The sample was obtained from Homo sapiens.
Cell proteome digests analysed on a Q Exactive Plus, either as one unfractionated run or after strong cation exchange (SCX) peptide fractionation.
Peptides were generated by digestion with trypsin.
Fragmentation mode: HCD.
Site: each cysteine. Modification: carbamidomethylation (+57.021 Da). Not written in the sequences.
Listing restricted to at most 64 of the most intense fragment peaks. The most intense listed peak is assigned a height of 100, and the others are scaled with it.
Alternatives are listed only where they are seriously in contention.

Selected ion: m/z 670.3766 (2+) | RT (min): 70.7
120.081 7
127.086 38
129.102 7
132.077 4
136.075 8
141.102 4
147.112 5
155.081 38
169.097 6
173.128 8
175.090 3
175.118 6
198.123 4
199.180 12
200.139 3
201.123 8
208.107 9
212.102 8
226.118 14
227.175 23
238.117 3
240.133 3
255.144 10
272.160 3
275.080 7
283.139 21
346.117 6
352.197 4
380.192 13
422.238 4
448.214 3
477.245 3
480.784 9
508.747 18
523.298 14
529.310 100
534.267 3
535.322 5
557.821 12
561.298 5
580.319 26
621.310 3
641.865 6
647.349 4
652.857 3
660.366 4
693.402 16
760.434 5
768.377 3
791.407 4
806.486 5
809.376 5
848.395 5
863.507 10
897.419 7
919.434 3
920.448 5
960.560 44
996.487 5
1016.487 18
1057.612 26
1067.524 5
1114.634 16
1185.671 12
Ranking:
#1 GPAGPPGLLGPPGPR	99%
Modifications: none; Elemental formula: C61H98N18O16; Share of listed intensity explained: 74%; Bond coverage: 11 of 14; From protein: Collagen alpha-1(XXVI) chain (COL26A1, Q96A83); Species: Homo sapiens; Order not shown by the fragments: P11-P14
Identified fragments:
ion	m/z
y11++	529.310
y10	960.560
a2	127.086
b2	155.081
y11	1057.612
y6	580.319
internal-LL	227.175
b4	283.139
y7	693.402
y12	1114.634
b3	226.118
y5	523.298
b5	380.192
y13	1185.671
y12++	557.821
internal-LL-CO	199.180
y2-NH3	255.144
y9	863.507
y10++	480.784
b3-H2O	208.107
y1	175.118
internal-PA	169.097
y14++	641.865
internal-PPGLLG	535.322
b9	760.434
y8	806.486
a3	198.123
b8	647.349
internal-PA-CO	141.102
a5	352.197
b6	477.245
b7	534.267